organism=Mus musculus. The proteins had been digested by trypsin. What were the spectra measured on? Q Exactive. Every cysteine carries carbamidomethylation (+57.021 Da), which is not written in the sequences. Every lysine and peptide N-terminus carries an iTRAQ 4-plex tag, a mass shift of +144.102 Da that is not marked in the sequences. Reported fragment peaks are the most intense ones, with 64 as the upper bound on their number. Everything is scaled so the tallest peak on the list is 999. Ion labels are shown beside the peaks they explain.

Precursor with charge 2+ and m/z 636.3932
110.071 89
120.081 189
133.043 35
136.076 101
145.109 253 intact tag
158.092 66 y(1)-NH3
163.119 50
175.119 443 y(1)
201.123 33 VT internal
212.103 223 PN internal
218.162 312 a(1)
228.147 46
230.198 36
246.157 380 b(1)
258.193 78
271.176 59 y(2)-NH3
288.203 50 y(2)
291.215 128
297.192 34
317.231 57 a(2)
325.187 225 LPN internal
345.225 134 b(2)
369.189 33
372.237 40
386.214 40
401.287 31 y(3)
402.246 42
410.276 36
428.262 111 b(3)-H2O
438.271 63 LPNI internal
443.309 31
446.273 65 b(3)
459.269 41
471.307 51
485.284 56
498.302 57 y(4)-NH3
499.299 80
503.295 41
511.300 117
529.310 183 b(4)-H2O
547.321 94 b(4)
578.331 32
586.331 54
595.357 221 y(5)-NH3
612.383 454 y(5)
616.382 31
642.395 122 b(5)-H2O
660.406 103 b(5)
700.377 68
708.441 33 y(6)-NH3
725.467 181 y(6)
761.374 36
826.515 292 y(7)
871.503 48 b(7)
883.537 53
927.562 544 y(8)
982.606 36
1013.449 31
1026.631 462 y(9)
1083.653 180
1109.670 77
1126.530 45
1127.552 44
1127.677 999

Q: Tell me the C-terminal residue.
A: R = arginine.

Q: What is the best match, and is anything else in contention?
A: TVTTLPNILR
Probability: 99%